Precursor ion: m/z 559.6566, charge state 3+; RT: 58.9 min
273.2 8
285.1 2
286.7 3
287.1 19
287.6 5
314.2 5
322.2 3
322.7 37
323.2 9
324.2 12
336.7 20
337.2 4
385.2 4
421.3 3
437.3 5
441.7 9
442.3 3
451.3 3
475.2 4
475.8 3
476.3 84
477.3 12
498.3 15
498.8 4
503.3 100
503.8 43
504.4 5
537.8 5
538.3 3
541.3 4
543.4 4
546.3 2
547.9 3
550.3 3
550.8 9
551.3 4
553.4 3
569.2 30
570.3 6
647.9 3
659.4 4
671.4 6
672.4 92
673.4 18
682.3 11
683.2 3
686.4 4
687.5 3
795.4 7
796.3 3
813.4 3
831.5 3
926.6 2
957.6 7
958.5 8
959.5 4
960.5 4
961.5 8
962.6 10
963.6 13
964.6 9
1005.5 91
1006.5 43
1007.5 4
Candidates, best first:
#1 [+304.2071]-GNPVPILIPC[+57.0215]HR: 0.90
Formula: C69[13C]7H126N20[15N]2O18S | Monoisotopic mass: 1675.9517 Da | Mass error: -2.2 ppm | Share of listed intensity explained: 66% | Protein: Methylated-DNA--protein-cysteine methyltransferase (MGMT, P16455) | Order taken from the database: G1-N2, P5-I6, P9-R12
Peak labels:
273.2 8 none
285.1 2 none
286.7 3 none
287.1 19 b3++
287.6 5 none
314.2 5 none
322.2 3 none
322.7 37 none
323.2 9 none
324.2 12 none
336.7 20 b4++
337.2 4 none
385.2 4 none
421.3 3 none
437.3 5 none
441.7 9 b6++
442.3 3 none
451.3 3 none
475.2 4 none
475.8 3 none
476.3 84 b2
477.3 12 b2 M+1
498.3 15 b7++
498.8 4 none
503.3 100 y8++
503.8 43 none
504.4 5 none
537.8 5 none
538.3 3 none
541.3 4 none
543.4 4 none
546.3 2 none
547.9 3 none
550.3 3 none
550.8 9 none
551.3 4 y4-H2O
553.4 3 none
569.2 30 y4
570.3 6 y4 M+1
647.9 3 none
659.4 4 none
671.4 6 none
672.4 92 b4
673.4 18 b4 M+1
682.3 11 y5
683.2 3 y5 M+1
686.4 4 none
687.5 3 none
795.4 7 y6
796.3 3 y6 M+1
813.4 3 none
831.5 3 none
926.6 2 none
957.6 7 none
958.5 8 none
959.5 4 none
960.5 4 none
961.5 8 none
962.6 10 none
963.6 13 none
964.6 9 none
1005.5 91 y8
1006.5 43 y8 M+1
1007.5 4 none

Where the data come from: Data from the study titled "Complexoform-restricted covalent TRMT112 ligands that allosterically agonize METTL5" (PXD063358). Sampled organism(s): Homo sapiens. Chemical proteomic (activity-based protein profiling) study of bicyclopyrrolidine acrylamide stereoprobes to find proteins they engage stereoselectively in human cancer cells, leading to a TRMT112 ligand that acts only in the METTL5 complex. These runs are fractions of one TMT multiplex from protein-directed ABPP in Ramos cells pretreated with non-alkyne competitors or DMSO and then with stereomatched alkyne probes. Protein cleavage by trypsin. MS/MS fragmentation: CID. MS2 resolution: low (0.5 m/z tolerance).